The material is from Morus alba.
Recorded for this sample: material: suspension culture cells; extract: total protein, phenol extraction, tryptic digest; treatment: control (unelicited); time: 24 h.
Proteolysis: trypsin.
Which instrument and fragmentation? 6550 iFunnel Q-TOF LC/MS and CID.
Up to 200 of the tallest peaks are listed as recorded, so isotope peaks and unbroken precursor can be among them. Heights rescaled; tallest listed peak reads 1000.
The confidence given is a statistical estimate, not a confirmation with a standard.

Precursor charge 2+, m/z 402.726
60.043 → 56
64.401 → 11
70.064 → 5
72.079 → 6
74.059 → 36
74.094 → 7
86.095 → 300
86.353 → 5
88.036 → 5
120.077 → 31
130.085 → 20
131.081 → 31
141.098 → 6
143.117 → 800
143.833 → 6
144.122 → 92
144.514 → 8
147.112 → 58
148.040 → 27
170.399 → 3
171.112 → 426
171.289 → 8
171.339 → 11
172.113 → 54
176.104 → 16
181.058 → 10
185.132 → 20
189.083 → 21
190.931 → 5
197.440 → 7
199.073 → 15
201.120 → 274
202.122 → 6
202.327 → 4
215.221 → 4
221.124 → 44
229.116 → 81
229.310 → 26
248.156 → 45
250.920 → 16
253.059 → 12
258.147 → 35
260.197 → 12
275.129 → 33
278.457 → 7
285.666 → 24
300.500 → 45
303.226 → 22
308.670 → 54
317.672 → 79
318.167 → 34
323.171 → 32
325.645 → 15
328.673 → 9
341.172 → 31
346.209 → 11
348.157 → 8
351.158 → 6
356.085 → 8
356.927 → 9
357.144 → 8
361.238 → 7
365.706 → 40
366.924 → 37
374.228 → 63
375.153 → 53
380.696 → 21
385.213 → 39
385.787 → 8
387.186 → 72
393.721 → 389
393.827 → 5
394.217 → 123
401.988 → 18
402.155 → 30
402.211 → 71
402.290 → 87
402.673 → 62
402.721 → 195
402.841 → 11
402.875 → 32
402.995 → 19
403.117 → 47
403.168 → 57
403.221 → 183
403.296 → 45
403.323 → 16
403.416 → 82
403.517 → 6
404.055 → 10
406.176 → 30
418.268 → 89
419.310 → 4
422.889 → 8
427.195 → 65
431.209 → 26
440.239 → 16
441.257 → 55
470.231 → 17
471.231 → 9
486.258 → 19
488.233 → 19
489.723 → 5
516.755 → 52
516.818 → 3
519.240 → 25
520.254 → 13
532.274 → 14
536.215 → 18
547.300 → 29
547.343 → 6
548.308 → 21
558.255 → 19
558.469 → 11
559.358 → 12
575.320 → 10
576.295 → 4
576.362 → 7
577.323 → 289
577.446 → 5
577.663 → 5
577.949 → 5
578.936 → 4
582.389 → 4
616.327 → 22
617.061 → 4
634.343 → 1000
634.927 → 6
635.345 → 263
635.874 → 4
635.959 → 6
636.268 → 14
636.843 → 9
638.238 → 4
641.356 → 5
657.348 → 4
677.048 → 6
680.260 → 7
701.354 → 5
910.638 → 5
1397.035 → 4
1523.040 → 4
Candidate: LGSETLGK (prob. 0.85)
Modified residues: none
Molecular formula: C34H61N9O13
Theoretical neutral mass: 803.4389 Da
Bonds covered: 5 of 7
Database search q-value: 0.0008
Precursor neutral mass: 803.437 Da
Order taken from the database: L1-G2, L6-G7
Ions assigned:
  147.112 y1
  418.268 y4
  547.300 y5
  634.343 y6
  317.672 y6^2
  171.112 b2
  258.147 b3
  387.186 b4
  488.233 b5
  130.085 y1-NH3
  201.120 y4-NH3^2
  616.327 y6-H2O
  308.670 y6-H2O^2
  470.231 b5-H2O
  143.117 a2
  393.721 precursor-H2O^2
  394.217 precursor-NH3^2
  375.153 GSET internal
  431.209 SETL internal
  74.059 immonium T
  86.095 immonium L/I
  144.122 a2+i
  172.113 b2+i
  471.231 b5-H2O+i
  548.308 y5+i
  635.345 y6+i